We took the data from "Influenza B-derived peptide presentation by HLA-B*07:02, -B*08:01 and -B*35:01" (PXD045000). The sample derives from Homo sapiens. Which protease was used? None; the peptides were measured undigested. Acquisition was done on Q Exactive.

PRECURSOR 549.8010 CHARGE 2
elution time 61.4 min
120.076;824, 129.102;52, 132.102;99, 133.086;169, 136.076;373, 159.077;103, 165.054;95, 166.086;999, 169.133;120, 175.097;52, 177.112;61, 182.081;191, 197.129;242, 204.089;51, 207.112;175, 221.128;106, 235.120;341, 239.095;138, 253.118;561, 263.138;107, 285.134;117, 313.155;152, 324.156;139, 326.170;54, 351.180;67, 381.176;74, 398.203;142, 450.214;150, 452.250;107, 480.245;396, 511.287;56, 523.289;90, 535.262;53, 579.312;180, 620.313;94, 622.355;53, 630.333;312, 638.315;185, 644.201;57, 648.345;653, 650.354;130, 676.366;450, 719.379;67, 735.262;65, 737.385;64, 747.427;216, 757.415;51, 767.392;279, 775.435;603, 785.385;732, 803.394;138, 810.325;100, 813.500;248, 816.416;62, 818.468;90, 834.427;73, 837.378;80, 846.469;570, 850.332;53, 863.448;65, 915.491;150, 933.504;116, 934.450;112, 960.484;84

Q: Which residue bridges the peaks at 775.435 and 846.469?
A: Gap: 71.034 | Match: alanine (A) | Residue mass: 71.037

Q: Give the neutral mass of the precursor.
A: 1097.587 Da, which is the difference m/z − 1.00728 multiplied by 2.

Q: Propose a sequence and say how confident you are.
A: VPVPPEGVASF
Posterior probability: 99%

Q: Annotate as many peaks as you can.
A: y(1) = 166.086, y(2) = 253.118, y(3) = 324.156, y(5) = 480.245, y(8) = 803.394, b(2) = 197.129, b(7) = 676.366, b(8) = 775.435, b(9) = 846.469, b(10) = 933.504, y(8)-H2O = 785.385, b(10)-H2O = 915.491, a(2) = 169.133, internal AS = 159.077, internal PPEG = 381.176

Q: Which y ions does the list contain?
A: y1, y2, y3, y5 and y8.

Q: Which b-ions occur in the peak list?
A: b2, b7, b8, b9 and b10.